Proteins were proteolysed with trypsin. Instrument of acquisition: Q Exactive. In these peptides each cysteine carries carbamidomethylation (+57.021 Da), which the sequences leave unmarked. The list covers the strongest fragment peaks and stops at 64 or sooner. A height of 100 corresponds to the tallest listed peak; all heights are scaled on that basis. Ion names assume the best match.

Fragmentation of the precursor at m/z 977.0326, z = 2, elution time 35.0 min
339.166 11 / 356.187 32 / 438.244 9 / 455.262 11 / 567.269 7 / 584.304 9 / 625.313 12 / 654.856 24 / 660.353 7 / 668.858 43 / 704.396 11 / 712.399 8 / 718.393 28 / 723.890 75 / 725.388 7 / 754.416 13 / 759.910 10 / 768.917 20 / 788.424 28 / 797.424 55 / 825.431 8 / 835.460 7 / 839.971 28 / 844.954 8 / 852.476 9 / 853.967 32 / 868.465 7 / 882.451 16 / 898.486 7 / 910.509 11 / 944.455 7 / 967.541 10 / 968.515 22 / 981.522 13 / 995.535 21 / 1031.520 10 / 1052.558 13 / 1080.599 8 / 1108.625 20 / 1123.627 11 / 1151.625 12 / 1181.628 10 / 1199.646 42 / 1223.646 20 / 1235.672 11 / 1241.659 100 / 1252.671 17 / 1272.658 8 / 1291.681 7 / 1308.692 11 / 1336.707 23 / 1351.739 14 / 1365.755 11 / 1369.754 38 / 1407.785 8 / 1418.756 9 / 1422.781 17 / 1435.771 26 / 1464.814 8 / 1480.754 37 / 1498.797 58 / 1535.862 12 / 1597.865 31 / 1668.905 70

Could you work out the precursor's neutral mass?
Applying (m/z − 1.00728) × 2 yields 1952.051 Da.

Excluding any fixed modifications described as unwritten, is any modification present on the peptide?
No, none.

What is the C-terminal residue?
Aspartate, i.e. D.

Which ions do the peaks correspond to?
754.416 is y7+, 868.465 is y8+ +N, 1031.520 is y9+ +Y, 1241.659 is y11+ +PI, 1369.754 is y12+ +K, 1498.797 is y13+ +E, 1597.865 is y14+ +V, 1668.905 is y15+ +A, 455.262 is b5+, 584.304 is b6+ +E, 712.399 is b7+ +K, 1199.646 is b11+, 1336.707 is b12+ +H, 668.858 is b12++, 1435.771 is b13+ +V, 718.393 is b13++, 768.917 is b14++ +T, 797.424 is b15++ +G, 853.967 is b16++ +L, 910.509 is b17++ +L, 1223.646 is y11-H2O+, 1351.739 is y12-H2O+, 339.166 is b4-NH3+, 1181.628 is b11-H2O+, 660.353 is b12-NH3++, 1418.756 is b13-NH3+, 759.910 is b14-H2O++, 788.424 is b15-H2O++, 844.954 is b16-H2O++, 1407.785 is a13+, 968.515 is prec-NH3++, 625.313 is int(PIYNH)

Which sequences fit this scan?
NGIAVEKPIYNHVTGLLD
Posterior probability: 0.99
Other possibilities: none found

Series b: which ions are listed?
b5, b6, b7, b11, b12, b13, b14, b15, b16 and b17.

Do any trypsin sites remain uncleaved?
No missed cleavages.